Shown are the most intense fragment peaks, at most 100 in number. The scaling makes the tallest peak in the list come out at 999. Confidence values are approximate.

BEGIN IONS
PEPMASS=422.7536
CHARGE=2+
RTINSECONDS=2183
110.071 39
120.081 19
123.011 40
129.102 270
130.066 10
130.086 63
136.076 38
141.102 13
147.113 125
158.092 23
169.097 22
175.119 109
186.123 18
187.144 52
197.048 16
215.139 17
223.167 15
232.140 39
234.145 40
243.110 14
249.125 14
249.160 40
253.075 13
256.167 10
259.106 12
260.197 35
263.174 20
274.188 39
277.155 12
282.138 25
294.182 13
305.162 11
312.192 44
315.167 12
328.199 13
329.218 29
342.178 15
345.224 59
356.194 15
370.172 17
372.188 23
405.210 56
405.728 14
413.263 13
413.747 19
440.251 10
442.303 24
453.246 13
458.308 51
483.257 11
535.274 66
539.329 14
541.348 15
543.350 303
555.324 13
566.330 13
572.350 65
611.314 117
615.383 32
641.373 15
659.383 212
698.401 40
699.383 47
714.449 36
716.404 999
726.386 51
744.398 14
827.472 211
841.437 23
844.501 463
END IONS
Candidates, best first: {"KGSNLLGR": 0.50, "KGSNILGR": 0.50}
Mass alone cannot separate the I and L versions.
Measured neutral mass: 843.493 Da
Identified fragments (first sequence):
mz,ion
158.092,y1-NH3
169.097,b2-NH3
175.119,y1
186.123,b2
232.140,y2
259.106,int. GSN
315.167,int. SNL
328.199,y3-NH3
345.224,y3
370.172,b4-NH3
372.188,int. GSNL
413.747,parent-H2O(2+)
458.308,y4
483.257,b5-NH3
555.324,y5-NH3
572.350,y5
641.373,y6-H2O
659.383,y6
699.383,y7-NH3
716.404,y7
844.501,parent

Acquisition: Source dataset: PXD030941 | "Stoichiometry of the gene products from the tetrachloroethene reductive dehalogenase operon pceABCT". The protease here was trypsin. Spectrometer: Orbitrap Exploris 480.